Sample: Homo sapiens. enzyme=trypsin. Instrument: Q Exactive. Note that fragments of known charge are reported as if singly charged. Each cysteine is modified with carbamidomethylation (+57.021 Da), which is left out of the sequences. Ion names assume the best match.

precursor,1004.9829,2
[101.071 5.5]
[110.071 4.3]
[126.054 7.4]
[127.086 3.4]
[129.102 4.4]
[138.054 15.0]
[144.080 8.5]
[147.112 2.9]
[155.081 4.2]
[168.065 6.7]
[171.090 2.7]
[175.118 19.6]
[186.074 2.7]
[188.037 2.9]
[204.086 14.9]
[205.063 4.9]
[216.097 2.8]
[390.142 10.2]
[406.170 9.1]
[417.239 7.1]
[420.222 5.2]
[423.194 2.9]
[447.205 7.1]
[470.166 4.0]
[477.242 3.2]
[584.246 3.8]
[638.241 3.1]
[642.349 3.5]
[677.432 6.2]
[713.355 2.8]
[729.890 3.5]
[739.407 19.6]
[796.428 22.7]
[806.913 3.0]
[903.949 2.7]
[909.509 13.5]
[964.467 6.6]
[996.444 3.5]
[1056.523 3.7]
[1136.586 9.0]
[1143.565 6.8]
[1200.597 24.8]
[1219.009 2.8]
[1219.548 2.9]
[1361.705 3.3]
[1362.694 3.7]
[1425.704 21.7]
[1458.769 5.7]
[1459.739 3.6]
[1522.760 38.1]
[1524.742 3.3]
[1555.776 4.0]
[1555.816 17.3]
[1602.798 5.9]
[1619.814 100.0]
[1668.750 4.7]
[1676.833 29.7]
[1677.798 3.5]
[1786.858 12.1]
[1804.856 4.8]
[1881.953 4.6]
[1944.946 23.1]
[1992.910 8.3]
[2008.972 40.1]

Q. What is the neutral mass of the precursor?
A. The value is 2007.951 Da, the product of (m/z − 1.00728) and 2.

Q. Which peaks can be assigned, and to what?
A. 175.118 (y1), 417.239 (y3), 642.349 (y5), 739.407 (y6), 796.428 (y7), 909.509 (y8), 1143.565 (y10), 1200.597 (y11), 1425.704 (y13), 713.355 (y13^2), 1522.760 (y14), 1619.814 (y15), 1676.833 (y16), 205.063 (b2), 390.142 (b4), 584.246 (b6), 1361.705 (y13-64), 1458.769 (y14-64), 1555.816 (y15-64), 1602.798 (y15-17), 423.194 (b5-64), 470.166 (b5-17), 127.086 (int GP-28), 155.081 (int GP), 420.222 (int PPPQ), 477.242 (int PPPQG), 101.071 (imm(Q))

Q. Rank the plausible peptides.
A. GM(+15.99)QGPPPQGSM(+15.99)LGPPQELR, 99%

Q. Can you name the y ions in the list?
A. y1, y3, y5, y6, y7, y8, y10, y11, y13, y14, y15 and y16.